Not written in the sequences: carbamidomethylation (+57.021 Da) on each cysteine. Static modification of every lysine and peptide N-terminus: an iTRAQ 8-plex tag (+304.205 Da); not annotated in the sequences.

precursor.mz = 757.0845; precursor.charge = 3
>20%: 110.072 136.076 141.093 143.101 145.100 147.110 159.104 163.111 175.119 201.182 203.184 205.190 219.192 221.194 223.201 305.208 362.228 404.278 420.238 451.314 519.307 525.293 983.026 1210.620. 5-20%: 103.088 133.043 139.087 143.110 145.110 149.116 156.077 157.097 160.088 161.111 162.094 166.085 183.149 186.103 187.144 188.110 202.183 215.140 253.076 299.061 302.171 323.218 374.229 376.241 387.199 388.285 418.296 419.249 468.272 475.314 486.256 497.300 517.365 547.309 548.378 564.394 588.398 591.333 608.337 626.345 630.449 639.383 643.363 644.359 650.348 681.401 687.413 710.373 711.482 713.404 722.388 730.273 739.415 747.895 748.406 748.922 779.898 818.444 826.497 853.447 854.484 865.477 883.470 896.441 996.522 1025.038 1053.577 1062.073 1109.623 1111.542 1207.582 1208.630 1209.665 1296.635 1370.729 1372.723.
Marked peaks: 136.076 -> Y immonium, 305.208 -> cleaved tag, 362.228 -> b1, 419.249 -> b2, 451.314 -> y1, 547.309 -> b3, 564.394 -> y2, 687.413 -> y6²⁺, 710.373 -> b4, 711.482 -> y3, 722.388 -> b8²⁺, 779.898 -> b9²⁺, 826.497 -> y4, 853.447 -> b10²⁺, 896.441 -> b6
Best candidate: GGQYADKDN(deam)FLK
Estimated probability: 80%
Measured neutral mass: 2268.232 Da

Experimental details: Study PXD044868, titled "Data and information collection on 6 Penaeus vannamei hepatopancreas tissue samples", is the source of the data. This sample is of Penaeus vannamei origin. Cleaved with trypsin. Tandem mass spectra were obtained on Q Exactive HF.